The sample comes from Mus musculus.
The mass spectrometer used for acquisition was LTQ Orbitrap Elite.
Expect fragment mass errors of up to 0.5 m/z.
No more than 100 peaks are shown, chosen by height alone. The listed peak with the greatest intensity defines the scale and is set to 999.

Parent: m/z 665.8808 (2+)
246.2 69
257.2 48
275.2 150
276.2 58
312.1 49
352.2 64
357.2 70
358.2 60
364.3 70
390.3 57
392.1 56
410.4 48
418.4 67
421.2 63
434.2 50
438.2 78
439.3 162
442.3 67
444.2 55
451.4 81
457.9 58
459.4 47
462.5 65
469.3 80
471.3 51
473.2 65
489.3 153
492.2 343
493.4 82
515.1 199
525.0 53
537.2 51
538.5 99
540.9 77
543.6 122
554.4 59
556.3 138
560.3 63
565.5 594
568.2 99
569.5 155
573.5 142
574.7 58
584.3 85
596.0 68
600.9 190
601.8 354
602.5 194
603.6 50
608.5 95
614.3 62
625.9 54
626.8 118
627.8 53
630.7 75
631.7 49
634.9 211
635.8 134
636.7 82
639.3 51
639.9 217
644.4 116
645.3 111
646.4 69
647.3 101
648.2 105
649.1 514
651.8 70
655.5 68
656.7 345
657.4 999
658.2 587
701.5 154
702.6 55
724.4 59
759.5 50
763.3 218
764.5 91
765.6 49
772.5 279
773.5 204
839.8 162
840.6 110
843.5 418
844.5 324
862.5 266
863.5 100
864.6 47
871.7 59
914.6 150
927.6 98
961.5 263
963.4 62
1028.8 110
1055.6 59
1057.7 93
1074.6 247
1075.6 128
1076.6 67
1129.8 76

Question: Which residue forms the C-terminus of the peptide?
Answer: Lysine, symbol K.

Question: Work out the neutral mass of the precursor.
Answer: 1329.747 Da, from (m/z − 1.00728) × 2.

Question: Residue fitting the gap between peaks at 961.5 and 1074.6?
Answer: Peak-to-peak difference 113.1; matches leucine or isoleucine (L/I), residue mass 113.1.

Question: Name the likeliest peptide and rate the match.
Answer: KKLVVVGDGAC[Carbamidomethyl]GK, probability 99%

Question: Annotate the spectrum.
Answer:
257.2 → b_2
364.3 → y_3
451.4 → b_4-18
469.3 → b_4
492.2 → y_5
493.4 → y_5+i
601.8 → y_12^2
656.7 → precursor-18^2
763.3 → y_8
764.5 → y_8+i
862.5 → y_9
863.5 → y_9+i
961.5 → y_10
1074.6 → y_11
1075.6 → y_11+i

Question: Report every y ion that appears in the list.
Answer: y3, y5, y8, y9, y10, y11 and y12.

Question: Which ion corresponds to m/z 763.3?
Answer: You are looking at y_8 at m/z 763.3, which corresponds to the last 8 residues (VGDGACGK), charge 1+.

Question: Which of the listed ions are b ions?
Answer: b2 and b4.